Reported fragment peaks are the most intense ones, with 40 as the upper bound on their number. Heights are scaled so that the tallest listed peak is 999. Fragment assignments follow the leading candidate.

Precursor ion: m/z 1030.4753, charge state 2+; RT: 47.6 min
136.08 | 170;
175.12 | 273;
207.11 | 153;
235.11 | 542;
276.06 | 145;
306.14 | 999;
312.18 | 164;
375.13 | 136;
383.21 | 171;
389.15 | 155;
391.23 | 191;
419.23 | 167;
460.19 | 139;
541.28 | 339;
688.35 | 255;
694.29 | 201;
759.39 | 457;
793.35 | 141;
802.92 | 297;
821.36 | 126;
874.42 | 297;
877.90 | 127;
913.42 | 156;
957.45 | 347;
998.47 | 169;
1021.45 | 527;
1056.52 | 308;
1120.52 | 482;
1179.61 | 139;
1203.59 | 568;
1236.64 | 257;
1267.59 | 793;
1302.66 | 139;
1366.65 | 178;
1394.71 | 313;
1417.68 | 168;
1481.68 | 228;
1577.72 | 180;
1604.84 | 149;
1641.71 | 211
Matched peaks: 175.12 y1+; 312.18 y2+; 383.21 y3+; 541.28 y5+; 688.35 y6+; 759.39 y7+; 874.42 y8+; 1021.45 y9+; 1120.52 y10+; 1267.59 y11+; 1366.65 y12+; 1481.68 y13+; 1641.71 y14+; 821.36 y14++; 877.90 y15++; 913.42 y16++; 235.11 b2+; 306.14 b3+; 419.23 b4+; 694.29 b6+; 793.35 b7+; 957.45 y9-CH4SO+; 1056.52 y10-CH4SO+; 1203.59 y11-CH4SO+; 1302.66 y12-CH4SO+; 1417.68 y13-CH4SO+; 1577.72 y14-CH4SO+; 207.11 a2+; 391.23 a4+; 998.47 precursor-CH4SO++; 276.06 internal C[+57.0215]D; 375.13 internal C[+57.0215]DV; 389.15 internal LC[+57.0215]D; 460.19 internal ALC[+57.0215]D; 136.08 immonium Y
Rank 1: YAALC[+57.0215]DVFVM[+15.9949]DAFGTAHR [near certain, 99%]
Formula: C91H134N24O27S2; Calculated monoisotopic mass: 2058.9292 Da; Precursor mass error: +3.3 ppm; Matched intensity: 89%; Backbone bonds with an ion: 15 of 17; Observed mass: 2058.936 Da; Residues whose order the peaks leave open: Y1-A2, G14-T15
Likely co-fragmented peptide: LDLNPIGTGPFQLQQYQK/2 at m/z 1030.54, with 1179.61 y9+; 1236.64 y10+; 1394.71 y12+; 1604.84 y14+

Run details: Proteins were subjected to digestion with trypsin. For these measurements the instrument was Orbitrap Exploris 480 and fragmentation was done by HCD.